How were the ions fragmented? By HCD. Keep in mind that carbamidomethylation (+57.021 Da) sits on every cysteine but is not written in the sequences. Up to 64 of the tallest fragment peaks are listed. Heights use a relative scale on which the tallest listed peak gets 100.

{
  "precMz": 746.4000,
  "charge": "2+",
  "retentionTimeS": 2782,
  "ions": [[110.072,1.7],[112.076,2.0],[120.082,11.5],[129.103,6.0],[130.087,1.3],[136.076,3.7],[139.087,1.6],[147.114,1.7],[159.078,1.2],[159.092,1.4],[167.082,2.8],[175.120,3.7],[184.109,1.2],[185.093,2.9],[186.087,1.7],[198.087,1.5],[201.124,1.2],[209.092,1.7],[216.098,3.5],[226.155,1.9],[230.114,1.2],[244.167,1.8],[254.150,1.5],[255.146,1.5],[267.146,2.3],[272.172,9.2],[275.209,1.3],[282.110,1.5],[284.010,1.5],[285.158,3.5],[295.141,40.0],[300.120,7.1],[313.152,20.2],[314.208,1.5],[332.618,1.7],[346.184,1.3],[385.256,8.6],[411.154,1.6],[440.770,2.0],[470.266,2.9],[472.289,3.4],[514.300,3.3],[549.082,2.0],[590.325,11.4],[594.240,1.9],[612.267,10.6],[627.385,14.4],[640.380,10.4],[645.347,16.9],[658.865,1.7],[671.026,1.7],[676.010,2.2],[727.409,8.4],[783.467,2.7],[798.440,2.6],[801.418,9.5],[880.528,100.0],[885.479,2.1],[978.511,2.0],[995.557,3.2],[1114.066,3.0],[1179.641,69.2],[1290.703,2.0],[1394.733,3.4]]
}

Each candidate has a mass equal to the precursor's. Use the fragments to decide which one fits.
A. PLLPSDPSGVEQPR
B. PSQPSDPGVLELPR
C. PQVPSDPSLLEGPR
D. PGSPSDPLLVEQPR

Option: B; peptide: PSQPSDPGVLELPR.

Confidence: almost certain
Assigned peaks: b(2)-18 at 167.082, y(1) at 175.120, b(2) at 185.093, int(SQ-18) at 198.087, int(SQ) at 216.098, int(PGV) at 254.150, y(2)-17 at 255.146, y(2) at 272.172, int(PSD-18) at 282.110, a(3) at 285.158, b(3)-18 at 295.141, int(PSD) at 300.120, b(3) at 313.152, y(3) at 385.256, y(8)^2 at 440.770, y(4) at 514.300, y(11)^2 at 590.325, b(6) at 612.267, y(5) at 627.385, y(12)-18^2 at 645.347, y(8) at 880.528, y(9) at 995.557, y(11) at 1179.641, y(13) at 1394.733